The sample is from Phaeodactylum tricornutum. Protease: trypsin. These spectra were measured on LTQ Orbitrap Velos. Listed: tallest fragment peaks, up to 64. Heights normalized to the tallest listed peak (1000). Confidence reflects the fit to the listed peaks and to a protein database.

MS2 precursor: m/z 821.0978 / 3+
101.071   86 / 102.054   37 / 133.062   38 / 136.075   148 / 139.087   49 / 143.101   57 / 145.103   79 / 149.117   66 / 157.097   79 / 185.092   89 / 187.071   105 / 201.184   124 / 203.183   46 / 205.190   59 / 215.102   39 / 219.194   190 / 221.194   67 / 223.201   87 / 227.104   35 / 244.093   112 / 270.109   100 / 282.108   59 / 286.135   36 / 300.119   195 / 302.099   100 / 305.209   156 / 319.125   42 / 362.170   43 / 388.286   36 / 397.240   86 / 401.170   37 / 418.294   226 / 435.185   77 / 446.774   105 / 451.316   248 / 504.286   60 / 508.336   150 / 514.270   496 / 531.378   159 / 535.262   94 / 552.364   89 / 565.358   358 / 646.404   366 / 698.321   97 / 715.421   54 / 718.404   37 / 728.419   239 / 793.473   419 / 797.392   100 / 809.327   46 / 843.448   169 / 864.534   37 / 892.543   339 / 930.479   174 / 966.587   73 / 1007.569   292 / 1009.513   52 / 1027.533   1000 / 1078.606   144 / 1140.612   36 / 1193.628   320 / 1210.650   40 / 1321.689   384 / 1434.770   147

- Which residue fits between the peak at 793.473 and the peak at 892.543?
  A residue mass of 99.068, that of valine (V), matches the observed gap of 99.070.

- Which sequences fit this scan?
  1) (+304.21)-LLDFVDADQLPSDYGGK(+304.21) [0.90]

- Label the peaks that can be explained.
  {"451.32": "y(1)", "508.34": "y(2)", "565.36": "y(3)", "728.42": "y(4)", "843.45": "y(5)", "930.48": "y(6)", "1027.53": "y(7)", "514.27": "y(7)^2", "1140.61": "y(8)", "418.29": "b(1)", "531.38": "b(2)", "646.40": "b(3)", "793.47": "b(4)", "892.54": "b(5)", "1007.57": "b(6)", "1078.61": "b(7)", "1193.63": "b(8)", "1321.69": "b(9)", "1434.77": "b(10)", "1009.51": "y(7)-18", "157.10": "internal PS-28", "185.09": "internal PS", "187.07": "internal DA", "215.10": "internal VD", "244.09": "internal DQ", "282.11": "internal PSD-18", "300.12": "internal PSD", "302.10": "internal DAD", "362.17": "internal DFV", "101.07": "Imm-Q", "136.08": "Imm-Y", "305.21": "intact tag"}

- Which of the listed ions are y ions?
  y1, y2, y3, y4, y5, y6, y7 and y8.